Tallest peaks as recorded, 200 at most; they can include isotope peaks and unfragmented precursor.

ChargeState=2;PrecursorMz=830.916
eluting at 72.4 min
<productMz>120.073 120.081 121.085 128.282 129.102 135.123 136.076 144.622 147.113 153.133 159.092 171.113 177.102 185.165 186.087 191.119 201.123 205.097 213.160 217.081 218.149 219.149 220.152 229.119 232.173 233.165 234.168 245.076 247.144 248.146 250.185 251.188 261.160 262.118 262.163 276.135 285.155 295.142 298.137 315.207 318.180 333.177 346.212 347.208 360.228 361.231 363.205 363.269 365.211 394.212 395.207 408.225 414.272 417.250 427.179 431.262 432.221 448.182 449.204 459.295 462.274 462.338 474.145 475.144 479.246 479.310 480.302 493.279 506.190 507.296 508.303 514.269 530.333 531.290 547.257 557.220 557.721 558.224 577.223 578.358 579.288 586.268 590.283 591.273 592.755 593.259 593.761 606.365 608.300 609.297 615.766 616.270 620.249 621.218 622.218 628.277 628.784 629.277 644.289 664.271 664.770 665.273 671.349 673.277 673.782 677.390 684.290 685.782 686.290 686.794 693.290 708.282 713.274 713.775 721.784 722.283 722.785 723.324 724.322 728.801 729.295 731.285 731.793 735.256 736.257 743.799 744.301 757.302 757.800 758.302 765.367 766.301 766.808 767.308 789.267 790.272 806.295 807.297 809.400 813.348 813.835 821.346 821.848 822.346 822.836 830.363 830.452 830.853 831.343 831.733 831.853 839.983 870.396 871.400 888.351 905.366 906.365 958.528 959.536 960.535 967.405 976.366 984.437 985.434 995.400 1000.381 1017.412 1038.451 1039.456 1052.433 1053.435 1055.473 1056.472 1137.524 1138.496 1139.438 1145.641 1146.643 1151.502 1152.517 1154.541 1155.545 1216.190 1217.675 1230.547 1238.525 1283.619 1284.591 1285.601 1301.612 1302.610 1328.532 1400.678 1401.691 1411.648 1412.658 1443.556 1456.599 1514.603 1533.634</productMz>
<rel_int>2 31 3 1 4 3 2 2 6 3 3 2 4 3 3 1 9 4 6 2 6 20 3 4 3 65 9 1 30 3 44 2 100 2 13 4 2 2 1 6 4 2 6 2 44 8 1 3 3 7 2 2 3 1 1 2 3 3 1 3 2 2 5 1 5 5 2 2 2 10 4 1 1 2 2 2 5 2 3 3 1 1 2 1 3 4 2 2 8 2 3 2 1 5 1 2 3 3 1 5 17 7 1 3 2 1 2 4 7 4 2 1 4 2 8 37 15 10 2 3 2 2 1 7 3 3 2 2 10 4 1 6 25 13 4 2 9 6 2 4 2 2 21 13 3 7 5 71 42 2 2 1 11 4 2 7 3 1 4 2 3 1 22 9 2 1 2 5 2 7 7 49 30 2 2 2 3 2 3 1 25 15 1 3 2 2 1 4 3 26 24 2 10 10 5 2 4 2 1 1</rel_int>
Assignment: FLVFVANFDENDPK(+6)
Conf.: 0.99
Mods: a heavy SILAC label on K14 | Theoretical neutral mass: 1659.8240 Da | Intensity explained: 54% | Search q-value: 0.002 | Organism: Homo sapiens | Observed mass: 1659.817 Da
Ion assignments: 120.081: immonium F, 121.085: immonium F M+1, 135.123: y1-H2O+, 153.133: y1+, 171.113: int(VA), 185.165: int(LV-CO), 186.087: int(AN), 213.160: int(LV), 217.081: int(DE-CO), 219.149: int(VF-CO), 220.152: int(VF-CO) M+1, 232.173: y2-H2O+, 233.165: a2+, 234.168: a2+ M+1, 245.076: int(DE), 247.144: int(VF), 248.146: int(VF) M+1, 250.185: y2+, 251.188: y2+ M+1, 261.160: b2+, 262.118: int(NF), 262.163: b2+ M+1, 285.155: int(VAN), 318.180: int(FVA), 346.212: int(VFV), 360.228: b3+, 361.231: b3+ M+1, 365.211: y3+, 417.250: int(VFVA), 432.221: int(FVAN), 448.182: int(ANFD), 459.295: int(LVFV), 474.145: int(DEND), 475.144: int(DEND) M+1, 506.190: int(NFDE), 507.296: b4+, 508.303: b4+ M+1, 590.283: y5-H2O+, 591.273: y5-NH3+, 606.365: b5+, 608.300: y5+, 609.297: y5+ M+1, 723.324: y6+, 724.322: y6+ M+1, 870.396: y7+, 871.400: y7+ M+1, 967.405: y8-NH3+, 984.437: y8+, 985.434: y8+ M+1, 1038.451: y9-NH3+, 1039.456: y9-NH3+ M+1, 1055.473: y9+, 1056.472: y9+ M+1, 1137.524: y10-NH3+, 1154.541: y10+, 1155.545: y10+ M+1, 1284.591: y11-NH3+, 1285.601: y11-NH3+ M+1, 1301.612: y11+, 1302.610: y11+ M+1, 1400.678: y12+, 1401.691: y12+ M+1, 1411.648: b12+, 1412.658: b12+ M+1

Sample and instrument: Biological source: Homo sapiens. Conditions of this sample: material: kidney cells; treatment: proteasome inhibitor MG132; dose: 1 mM; time: 16 hours; medium: SILAC DMEM with 10% dialyzed fetal bovine serum; extract: K-ε-GG ubiquitin remnant peptide enrichment; method: SILAC (heavy Arg10/Lys6 vs light), Orbitrap Elite; silac mix: ASB11 overexpression (heavy) vs empty vector (light). The peptides result from digestion with trypsin. Fragmented by HCD.